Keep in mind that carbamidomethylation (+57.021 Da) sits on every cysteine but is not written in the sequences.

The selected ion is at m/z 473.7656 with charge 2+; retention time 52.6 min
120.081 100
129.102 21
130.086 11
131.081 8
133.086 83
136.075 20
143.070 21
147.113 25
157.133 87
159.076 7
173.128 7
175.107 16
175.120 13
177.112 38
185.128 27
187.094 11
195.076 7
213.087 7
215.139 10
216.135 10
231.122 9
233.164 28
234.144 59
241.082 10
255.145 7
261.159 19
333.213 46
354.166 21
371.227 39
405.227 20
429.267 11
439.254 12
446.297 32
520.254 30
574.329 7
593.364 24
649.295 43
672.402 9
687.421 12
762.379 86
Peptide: EE[Dehydrated]LFIVSK, probability 0.45; alternatively E[Dehydrated]ELFIVSK, probability 0.45
Protein: Aldo-keto reductase family 1 member B1 (AKR1B1, P15121)
Protein positions: 71-78
Protein's organism: Homo sapiens
Precursor neutral mass: 945.517 Da
Labelled peaks (best match): 120.081: imm F, 129.102: y1-H2O, 130.086: y1-NH3, 147.113: y1, 213.087: a2, 215.139: y4-NH3 2+, 216.135: y2-H2O, 234.144: y2, 241.082: b2, 333.213: y3, 354.166: b3, 429.267: y4-NH3, 446.297: y4, 593.364: y5

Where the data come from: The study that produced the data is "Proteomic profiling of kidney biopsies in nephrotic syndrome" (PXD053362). The sample comes from Homo sapiens. Kidney biopsies from children and adults with idiopathic nephrotic syndrome, classified as minimal change disease or focal segmental glomerulosclerosis across three age groups, were laser-microdissected into glomeruli and tubulointerstitium and analysed by label-free proteomics. The aim was to find proteomic patterns related to histological pattern and age. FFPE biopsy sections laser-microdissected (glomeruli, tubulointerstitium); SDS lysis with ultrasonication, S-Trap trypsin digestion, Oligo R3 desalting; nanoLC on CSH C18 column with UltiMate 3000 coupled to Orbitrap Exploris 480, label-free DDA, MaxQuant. Enzyme used for proteolysis: trypsin. How were the spectra acquired? On Orbitrap Exploris 480, using HCD.